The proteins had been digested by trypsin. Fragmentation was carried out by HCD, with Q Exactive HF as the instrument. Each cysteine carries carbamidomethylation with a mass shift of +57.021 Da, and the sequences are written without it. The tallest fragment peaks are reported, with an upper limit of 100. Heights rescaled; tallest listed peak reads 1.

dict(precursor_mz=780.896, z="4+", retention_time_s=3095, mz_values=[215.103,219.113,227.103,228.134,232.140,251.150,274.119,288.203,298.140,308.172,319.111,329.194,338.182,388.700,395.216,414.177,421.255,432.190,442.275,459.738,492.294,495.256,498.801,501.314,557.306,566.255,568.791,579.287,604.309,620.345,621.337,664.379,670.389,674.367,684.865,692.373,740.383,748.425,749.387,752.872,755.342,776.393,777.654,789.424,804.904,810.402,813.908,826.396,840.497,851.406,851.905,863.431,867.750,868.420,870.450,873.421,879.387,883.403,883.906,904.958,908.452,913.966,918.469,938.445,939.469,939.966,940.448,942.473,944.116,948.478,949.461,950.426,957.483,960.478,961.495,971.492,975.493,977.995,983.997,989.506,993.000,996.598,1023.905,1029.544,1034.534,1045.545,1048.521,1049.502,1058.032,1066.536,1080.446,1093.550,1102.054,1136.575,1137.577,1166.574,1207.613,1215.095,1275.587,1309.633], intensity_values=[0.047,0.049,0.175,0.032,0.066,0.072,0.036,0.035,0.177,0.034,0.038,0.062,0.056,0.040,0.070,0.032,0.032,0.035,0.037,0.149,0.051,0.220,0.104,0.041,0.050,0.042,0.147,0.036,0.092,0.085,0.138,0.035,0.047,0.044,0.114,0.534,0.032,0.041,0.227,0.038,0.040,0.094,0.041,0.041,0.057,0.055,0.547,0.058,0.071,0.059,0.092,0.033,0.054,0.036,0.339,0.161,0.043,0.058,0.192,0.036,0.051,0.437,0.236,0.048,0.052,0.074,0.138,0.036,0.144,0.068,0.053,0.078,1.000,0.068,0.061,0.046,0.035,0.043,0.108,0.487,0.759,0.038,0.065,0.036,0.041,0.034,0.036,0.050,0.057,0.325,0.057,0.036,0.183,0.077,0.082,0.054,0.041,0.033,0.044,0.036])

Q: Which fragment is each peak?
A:
internal AF: 219.11
internal PE: 227.10
internal VAG: 228.13
y2+: 232.14
b2+: 251.15
internal EAP: 298.14
b3+: 308.17
b8++: 395.22
b4+: 421.26
b9++: 459.74
b5+: 492.29
b10++: 495.26
y9++: 498.80
y5+: 501.31
b11++: 568.79
b12++: 604.31
y11++: 620.35
b6+: 621.34
a7+: 664.38
b7-H2O+: 674.37
y12++: 684.87
b7+: 692.37
y13-H2O++: 740.38
y13++: 749.39
precursor-H2O++++: 776.39
b8+: 789.42
y14-H2O++: 804.90
y22+++: 810.40
y14++: 813.91
y8+: 840.50
y15++: 870.45
y16-H2O++: 904.96
y16++: 913.97
b9+: 918.47
y17-H2O++: 948.48
y17++: 957.48
b10-H2O+: 971.49
y18-H2O++: 984.00
b10+: 989.51
y18++: 993.00
y9+: 996.60
y19-NH3++: 1058.03
y19++: 1066.54
y20-NH3++: 1093.55
y20++: 1102.05
b11+: 1136.58
b11+ M+1: 1137.58
y21++: 1166.57
b12+: 1207.61
y22++: 1215.10

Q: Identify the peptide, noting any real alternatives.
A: LHGLAEAPEAFASSLEEEQDRPLEVVAGR
Confidence: confident